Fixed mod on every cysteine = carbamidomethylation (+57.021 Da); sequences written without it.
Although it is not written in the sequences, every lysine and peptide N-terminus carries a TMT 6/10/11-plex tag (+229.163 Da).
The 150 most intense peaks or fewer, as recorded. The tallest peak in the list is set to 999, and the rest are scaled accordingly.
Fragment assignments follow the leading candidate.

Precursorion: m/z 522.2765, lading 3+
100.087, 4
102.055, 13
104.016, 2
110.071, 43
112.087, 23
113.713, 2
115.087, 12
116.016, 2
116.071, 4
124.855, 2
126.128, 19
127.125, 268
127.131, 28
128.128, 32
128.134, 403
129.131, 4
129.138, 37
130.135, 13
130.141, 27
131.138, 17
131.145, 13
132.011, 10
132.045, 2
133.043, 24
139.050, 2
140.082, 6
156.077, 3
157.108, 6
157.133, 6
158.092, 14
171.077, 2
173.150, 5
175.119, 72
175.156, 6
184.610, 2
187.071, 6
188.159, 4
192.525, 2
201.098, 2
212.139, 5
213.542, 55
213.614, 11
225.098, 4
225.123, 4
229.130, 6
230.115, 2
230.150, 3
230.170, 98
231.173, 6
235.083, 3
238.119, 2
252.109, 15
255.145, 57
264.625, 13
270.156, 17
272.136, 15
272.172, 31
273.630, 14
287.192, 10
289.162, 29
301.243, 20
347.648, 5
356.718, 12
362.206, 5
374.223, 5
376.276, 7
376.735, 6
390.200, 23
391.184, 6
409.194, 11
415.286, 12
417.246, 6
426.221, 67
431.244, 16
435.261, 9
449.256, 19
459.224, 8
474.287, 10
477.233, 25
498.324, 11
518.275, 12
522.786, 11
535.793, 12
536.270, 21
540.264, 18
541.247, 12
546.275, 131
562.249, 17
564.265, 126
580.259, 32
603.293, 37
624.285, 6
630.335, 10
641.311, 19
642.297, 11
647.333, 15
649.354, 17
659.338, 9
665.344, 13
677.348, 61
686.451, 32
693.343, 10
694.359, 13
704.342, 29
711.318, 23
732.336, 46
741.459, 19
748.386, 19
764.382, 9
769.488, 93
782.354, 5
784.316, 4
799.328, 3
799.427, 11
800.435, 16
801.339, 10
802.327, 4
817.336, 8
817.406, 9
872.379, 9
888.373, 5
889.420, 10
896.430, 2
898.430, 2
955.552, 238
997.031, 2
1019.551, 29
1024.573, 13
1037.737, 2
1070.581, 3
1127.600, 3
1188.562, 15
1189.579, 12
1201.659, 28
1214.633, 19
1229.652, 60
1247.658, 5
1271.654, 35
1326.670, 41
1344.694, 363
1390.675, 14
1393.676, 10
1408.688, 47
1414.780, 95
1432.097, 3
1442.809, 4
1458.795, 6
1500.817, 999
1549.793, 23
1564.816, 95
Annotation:
tag reporter 128.134
tag reporter 127.125
y7-CH4SO 955.552
b4 546.275
intact tag 230.170
p 1564.816
y5-CH4SO 769.488
y1 175.119
b9-CH4SO 1229.652
y2-NH3 255.145
b6 732.336
b5 603.293
tag reporter 129.138
tag reporter 128.128
y4 686.451
y2 272.172
a6 704.342
y7 1019.551
tag reporter 127.131
tag reporter 130.141
imm. R-NH3 112.087
tag reporter 126.128
y10-CH4SO 1214.633
tag reporter 131.138
b3 431.244
b9^2+ 647.333
y1-NH3 158.092
tag reporter 130.135
tag reporter 131.145
imm. E 102.055
a4 518.275
b1 287.192
intact tag isotope 231.173
y1-H2O 157.108
y5^2+ 417.246
b2 374.223
tag reporter 129.131
y9-CH4SO 1127.600
y8-CH4SO 1070.581
ID: GSGDGEM[Oxidation]GKPR - fairly high
Mods: oxidation on M7
Molecular formula: C58[13C]8H111N17[15N]2O22S
Calculated mass: 1563.8081 Da
Mass error: -0.3 ppm
Bond coverage: 9 of 10
Species: Homo sapiens

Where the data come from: The origin of the sample is Homo sapiens. Sample details: material: esophageal biopsy; multiplexed: Barrett's esophagus, paired adjacent normal and non-Barrett's control biopsies. Peptides were produced with trypsin as the protease. Instrument: Q Exactive HF-X. Peaks come from MaxQuant's processed lists, in which most multiply charged fragments are given as 1+.